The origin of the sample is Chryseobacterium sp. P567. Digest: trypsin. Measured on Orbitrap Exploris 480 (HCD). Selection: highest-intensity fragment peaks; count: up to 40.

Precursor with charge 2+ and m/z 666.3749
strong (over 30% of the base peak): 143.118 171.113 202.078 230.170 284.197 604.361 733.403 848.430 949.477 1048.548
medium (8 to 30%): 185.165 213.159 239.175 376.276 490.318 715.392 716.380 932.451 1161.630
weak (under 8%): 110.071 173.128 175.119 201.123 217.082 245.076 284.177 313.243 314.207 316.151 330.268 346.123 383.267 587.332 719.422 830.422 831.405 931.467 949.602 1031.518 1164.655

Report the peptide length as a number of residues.
It has 10 residues.

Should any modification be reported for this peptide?
Yes, it bears a TMT 6/10/11-plex tag on K10.

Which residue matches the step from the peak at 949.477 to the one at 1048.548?
Between the peaks lies a gap of 99.071, matching valine (V), for which the residue mass is 99.068.

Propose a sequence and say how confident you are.
- AVIVTDENNK(tmt) (very strong)

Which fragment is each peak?
y1 at 376.276, y2 at 490.318, y3 at 604.361, y4 at 733.403, y5 at 848.430, y6 at 949.477, y7 at 1048.548, y8 at 1161.630, b2 at 171.113, b3 at 284.197, b4 at 383.267, y3-NH3 at 587.332, y4-H2O at 715.392, y4-NH3 at 716.380, y5-H2O at 830.422, y5-NH3 at 831.405, y6-H2O at 931.467, y6-NH3 at 932.451, y7-NH3 at 1031.518, a2 at 143.118, internal-VT-CO at 173.128, internal-VI-CO at 185.165, internal-VT at 201.123, internal-VI at 213.159, internal-TD at 217.082, internal-DE at 245.076, internal-IVT at 314.207, internal-VTD at 316.151, internal-TDE at 346.123, intact tag at 230.170